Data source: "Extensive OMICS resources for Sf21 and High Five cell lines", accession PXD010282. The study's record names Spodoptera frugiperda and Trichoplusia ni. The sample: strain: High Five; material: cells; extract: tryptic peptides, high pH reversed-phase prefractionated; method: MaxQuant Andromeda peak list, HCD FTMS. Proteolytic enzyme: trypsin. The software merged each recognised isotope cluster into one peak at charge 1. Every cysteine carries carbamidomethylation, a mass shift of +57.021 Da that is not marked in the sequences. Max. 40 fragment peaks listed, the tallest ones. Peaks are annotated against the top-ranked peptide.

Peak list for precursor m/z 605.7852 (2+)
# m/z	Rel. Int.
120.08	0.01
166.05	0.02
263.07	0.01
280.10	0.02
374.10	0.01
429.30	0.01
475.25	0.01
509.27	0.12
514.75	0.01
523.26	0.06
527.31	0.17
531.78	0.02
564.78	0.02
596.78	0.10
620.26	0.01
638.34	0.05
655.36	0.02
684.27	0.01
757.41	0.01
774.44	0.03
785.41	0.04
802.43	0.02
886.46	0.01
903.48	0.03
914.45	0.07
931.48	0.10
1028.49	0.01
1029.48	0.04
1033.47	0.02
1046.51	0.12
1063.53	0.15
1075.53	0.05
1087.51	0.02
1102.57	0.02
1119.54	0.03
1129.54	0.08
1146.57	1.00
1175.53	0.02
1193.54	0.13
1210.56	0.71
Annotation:
166.05: y(1)
280.10: y(2)
684.27: y(5)
527.31: b(4)
655.36: b(5)
802.43: b(6)
931.48: b(7)
523.26: b(8)^2+
263.07: y(2)-17
638.34: b(5)-17
785.41: b(6)-17
914.45: b(7)-17
1028.49: b(8)-17
514.75: b(8)-17^2+
774.44: a(6)
903.48: a(7)
596.78: precursor-18^2+
1210.56: precursor
120.08: imm. F
Best hit: RRVDQFENM[+15.9949], probability 99%
Formula: C49H79N17O17S; Cleavages seen: 5 of 8; Precursor neutral mass: 1209.556 Da